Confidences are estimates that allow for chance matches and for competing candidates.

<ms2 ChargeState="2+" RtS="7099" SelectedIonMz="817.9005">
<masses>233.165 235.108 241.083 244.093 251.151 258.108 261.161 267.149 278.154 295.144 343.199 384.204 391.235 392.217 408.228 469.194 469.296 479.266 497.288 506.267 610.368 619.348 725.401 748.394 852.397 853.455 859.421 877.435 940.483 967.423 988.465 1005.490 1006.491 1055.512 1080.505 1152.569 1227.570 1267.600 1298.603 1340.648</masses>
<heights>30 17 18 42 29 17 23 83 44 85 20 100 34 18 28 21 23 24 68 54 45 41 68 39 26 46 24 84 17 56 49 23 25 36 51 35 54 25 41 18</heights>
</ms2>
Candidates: {"FFLFIDTTEETGSK": 0.90}
PTMs: none
Precursor mass error: -0.7 ppm
Intensity explained: 26%
Backbone bonds with an ion: 6 of 13
From protein: Fc receptor-like S, scavenger receptor (Fcrl2, Q91YK7)
Protein's organism: Mus musculus
Annotated peaks: a_2 267.15, b_2 295.14, y_4 392.22, b_3 408.23, y_8 852.40, y_9 967.42, y_10 1080.51, y_11 1227.57, y_12 1340.65
Likely also present: FVHLLDQSDQDFQEELDLMK [z=3] - y_2 278.15, b_3 384.20, y_3 391.24, b_4 497.29, y_4 506.27, b_5 610.37, y_5 619.35, b_6 725.40, y_6 748.39, b_7 853.46, y_7 877.44, b_8 940.48, y_8 1005.49, b_9 1055.51, b_11 1298.60

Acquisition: The sample material stems from Mus musculus. The proteins underwent trypsin digestion. Instrument and fragmentation method: Orbitrap Exploris 480, HCD.